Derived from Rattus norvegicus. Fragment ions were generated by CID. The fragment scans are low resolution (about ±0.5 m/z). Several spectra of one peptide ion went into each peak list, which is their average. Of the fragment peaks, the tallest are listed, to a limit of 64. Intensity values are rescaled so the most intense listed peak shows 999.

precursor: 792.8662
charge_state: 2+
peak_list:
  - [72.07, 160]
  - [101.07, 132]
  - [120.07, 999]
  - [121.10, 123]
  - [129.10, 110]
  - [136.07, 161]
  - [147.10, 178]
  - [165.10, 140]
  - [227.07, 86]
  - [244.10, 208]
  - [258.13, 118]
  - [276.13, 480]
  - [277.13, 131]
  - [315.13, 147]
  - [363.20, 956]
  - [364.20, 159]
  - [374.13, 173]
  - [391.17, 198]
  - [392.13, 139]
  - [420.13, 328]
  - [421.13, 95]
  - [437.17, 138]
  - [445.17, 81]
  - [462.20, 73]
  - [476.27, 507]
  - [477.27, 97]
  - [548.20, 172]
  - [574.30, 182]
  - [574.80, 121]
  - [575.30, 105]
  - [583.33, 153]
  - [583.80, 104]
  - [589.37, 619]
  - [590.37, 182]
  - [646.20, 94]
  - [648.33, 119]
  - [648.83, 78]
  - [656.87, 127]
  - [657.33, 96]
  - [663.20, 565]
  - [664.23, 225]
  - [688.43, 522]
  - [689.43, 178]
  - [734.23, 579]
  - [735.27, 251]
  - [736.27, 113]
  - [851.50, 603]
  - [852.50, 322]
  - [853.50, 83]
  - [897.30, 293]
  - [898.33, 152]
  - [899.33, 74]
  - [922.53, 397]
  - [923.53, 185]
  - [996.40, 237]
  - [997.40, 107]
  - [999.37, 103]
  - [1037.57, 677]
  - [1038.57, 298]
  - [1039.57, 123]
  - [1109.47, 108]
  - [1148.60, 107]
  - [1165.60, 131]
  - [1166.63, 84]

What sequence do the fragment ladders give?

The precursor at m/z 792.8662 with charge 2+ has a neutral mass of 1583.718 Da.

We read the y series from the C-terminus, starting from water plus a proton (19.018):
y1 147.10: +128.08 = K/Q
y2 276.13: +129.03 = E
y3 363.20: +87.07 = S
y4 476.27: +113.07 = L/I
y5 589.37: +113.10 = L/I
y6 688.43: +99.06 = V
y7 851.50: +163.07 = Y
y8 922.53: +71.03 = A
y9 1037.57: +115.04 = D
y10 1165.60: +128.03 = K/Q
Remaining mass between the last y ion and MH+: 419.13 = an unresolved gap

b ladder from the N-terminus, baseline proton = 1.007:
b(n) 420.13: +419.12 = an unresolved gap
b(n) 548.20: +128.07 = K/Q
b(n) 663.20: +115.00 = D
b(n) 734.23: +71.03 = A
b(n) 897.30: +163.07 = Y
b(n) 996.40: +99.10 = V
b(n) 1109.47: +113.07 = L/I

From these steps alone: [419.12](K/Q)DAYVLLSE(K/Q). Each L may be isoleucine.

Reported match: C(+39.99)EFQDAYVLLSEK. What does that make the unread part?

The gap of 419.12 is C(+39.99)EF, calculated 419.115.
Its calculated mass is 1583.718 Da, and the precursor gives 1583.718.

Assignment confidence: 99%
Annotated peaks: imm V (72.07), imm F (120.07), y1-H2O (129.10), imm Y (136.07), y1 (147.10), y2-H2O (258.13), y2 (276.13), y3 (363.20), y3 13C (364.20), b3 (420.13), b3 13C (421.13), y8++ (462.20), y4 (476.27), y4 13C (477.27), b4 (548.20), y10++ (583.33), y5 (589.37), y5 13C (590.37), b5-NH3 (646.20), y11++ (656.87), b5 (663.20), b5 13C (664.23), y6 (688.43), y6 13C (689.43), b6 (734.23), b6 13C (735.27), y7 (851.50), y7 13C (852.50), b7 (897.30), b7 13C (898.33), y8 (922.53), y8 13C (923.53), b8 (996.40), b8 13C (997.40), y9 (1037.57), y9 13C (1038.57), b9 (1109.47), y10-NH3 (1148.60), y10 (1165.60), y10 13C (1166.63)